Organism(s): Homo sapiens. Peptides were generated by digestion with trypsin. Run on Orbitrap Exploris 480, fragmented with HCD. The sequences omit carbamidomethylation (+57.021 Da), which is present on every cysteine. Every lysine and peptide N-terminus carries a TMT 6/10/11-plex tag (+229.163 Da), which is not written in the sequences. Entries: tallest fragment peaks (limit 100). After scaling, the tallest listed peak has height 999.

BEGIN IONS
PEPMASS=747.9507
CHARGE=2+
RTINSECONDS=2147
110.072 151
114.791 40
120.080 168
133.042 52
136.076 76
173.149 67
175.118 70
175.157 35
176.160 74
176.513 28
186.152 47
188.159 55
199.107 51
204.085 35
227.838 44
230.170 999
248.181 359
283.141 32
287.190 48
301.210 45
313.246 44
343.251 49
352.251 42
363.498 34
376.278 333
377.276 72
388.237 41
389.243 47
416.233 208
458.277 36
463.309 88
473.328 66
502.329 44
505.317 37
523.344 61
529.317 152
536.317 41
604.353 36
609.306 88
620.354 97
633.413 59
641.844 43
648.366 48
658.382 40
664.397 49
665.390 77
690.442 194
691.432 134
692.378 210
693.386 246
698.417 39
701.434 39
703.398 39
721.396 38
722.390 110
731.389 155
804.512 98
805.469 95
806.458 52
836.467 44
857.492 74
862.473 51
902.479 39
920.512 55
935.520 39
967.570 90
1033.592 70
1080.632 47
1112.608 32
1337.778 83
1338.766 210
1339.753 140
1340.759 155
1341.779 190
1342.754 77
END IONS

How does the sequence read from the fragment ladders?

The precursor sits at m/z 747.9507 with charge 2+, so the neutral mass is 1493.887 Da.

y ladder, starting at 19.018 for water plus a proton, read from the C-terminus:
y1 376.278: +357.260 = K(+229.16)
y2 463.309: +87.031 = S
y4 633.413: +170.104 = a gap that may be A + V, or G + L/I (this step gives no order)
y5 690.442: +57.029 = G
Subtract the last y ion from the whole peptide (MH+): 804.45 = an unresolved gap

b fragments, read from the N-terminus, starting with one proton (1.007):
b1 287.190: +286.183 = G with the terminal +229.16
b2 416.233: +129.043 = E
b3 529.317: +113.084 = L/I
b4 692.378: +163.061 = Y
b5 805.469: +113.091 = L/I
b6 862.473: +57.004 = G

That gives GELYLG[gap 170.104]SK; these steps do not settle the rest. I and L are not distinguished.

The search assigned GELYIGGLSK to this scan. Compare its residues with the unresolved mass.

GL weighs 170.106, for the gap of 170.104.
Total: 1493.886 Da calculated, 1493.887 Da from the precursor.

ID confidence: very strong
What each peak is:
376.278: y1
463.309: y2
633.413: y4
690.442: y5
287.190: b1
416.233: b2
529.317: b3
692.378: b4
805.469: b5
862.473: b6
388.237: a2
136.076: immonium Y
230.170: tag ion